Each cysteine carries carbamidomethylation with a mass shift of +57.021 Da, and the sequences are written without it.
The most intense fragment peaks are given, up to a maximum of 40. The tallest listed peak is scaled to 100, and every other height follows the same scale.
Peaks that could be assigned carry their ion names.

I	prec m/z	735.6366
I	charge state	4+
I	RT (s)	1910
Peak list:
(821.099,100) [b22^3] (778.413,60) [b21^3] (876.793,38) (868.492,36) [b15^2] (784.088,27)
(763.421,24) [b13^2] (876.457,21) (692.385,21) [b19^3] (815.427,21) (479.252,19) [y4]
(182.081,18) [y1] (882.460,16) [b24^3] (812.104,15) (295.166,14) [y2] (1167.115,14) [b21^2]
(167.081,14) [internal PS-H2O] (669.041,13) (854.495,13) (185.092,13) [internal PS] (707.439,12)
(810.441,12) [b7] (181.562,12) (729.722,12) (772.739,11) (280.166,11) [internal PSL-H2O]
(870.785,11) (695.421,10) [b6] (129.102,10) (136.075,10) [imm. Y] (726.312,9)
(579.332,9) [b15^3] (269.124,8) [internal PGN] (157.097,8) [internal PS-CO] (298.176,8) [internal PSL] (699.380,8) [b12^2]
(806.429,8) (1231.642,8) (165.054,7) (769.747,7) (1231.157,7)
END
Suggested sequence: IARKPEDRSSEKKPLPGNAEEQPSLY (confidence 0.90)
Elemental formula: C127H207N37O43
Calculated monoisotopic mass: 2938.5148 Da
Error: +0.8 ppm
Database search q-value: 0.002
Species: Homo sapiens
Precursor neutral mass: 2938.517 Da
Order not fixed by the main ion series: I1-E6, R8-K12, P14-L15, P16-A19, P23-S24

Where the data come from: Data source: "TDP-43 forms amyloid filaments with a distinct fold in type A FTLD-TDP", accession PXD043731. Sample: Homo sapiens. The protease here was chymotrypsin. For these measurements the instrument was Orbitrap Eclipse and fragmentation was done by HCD.